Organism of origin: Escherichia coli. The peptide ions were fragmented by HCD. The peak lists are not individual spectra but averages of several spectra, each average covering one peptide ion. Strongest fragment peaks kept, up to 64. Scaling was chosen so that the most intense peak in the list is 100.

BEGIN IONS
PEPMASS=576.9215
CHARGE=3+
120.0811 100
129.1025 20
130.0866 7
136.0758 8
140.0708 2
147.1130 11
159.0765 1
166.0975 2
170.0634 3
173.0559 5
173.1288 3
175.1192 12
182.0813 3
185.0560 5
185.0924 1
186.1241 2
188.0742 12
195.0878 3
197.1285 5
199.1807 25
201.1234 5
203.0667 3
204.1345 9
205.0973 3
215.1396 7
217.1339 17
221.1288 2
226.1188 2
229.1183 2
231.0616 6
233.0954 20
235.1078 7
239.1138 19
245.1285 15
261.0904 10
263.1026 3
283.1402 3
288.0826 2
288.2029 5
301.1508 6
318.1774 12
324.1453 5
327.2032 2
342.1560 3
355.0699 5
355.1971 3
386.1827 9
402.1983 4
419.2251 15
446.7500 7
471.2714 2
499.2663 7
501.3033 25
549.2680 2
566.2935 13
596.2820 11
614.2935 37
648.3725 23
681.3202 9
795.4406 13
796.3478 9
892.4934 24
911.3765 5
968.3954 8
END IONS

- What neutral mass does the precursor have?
  With 1.00728 as the proton mass, (m/z − 1.00728) × 3 = 1727.743 Da.

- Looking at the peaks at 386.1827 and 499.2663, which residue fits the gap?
  gap=113.0836; residue=leucine or isoleucine (L/I); residue mass=113.0841

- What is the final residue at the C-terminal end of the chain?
  Lysine (K)

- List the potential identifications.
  {"HTFLDFGDDDFTNGK": "almost certain"}

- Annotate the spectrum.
  120.0811 imm F, 129.1025 y1-H2O, 130.0866 y1-NH3, 147.1130 y1, 173.0559 internal GD, 186.1241 y2-H2O, 201.1234 internal LD-CO, 203.0667 internal DD-CO, 204.1345 y2, 205.0973 internal FG, 229.1183 internal LD, 231.0616 internal DD, 235.1078 internal DF-CO, 239.1138 b2, 263.1026 internal DF, 288.0826 internal GDD, 301.1508 y3-NH3, 318.1774 y3, 386.1827 b3, 402.1983 y4-NH3, 419.2251 y4, 471.2714 a4, 499.2663 b4, 549.2680 y5-NH3, 566.2935 y5, 596.2820 b5-H2O, 614.2935 b5, 681.3202 y6, 796.3478 y7, 911.3765 y8, 968.3954 y9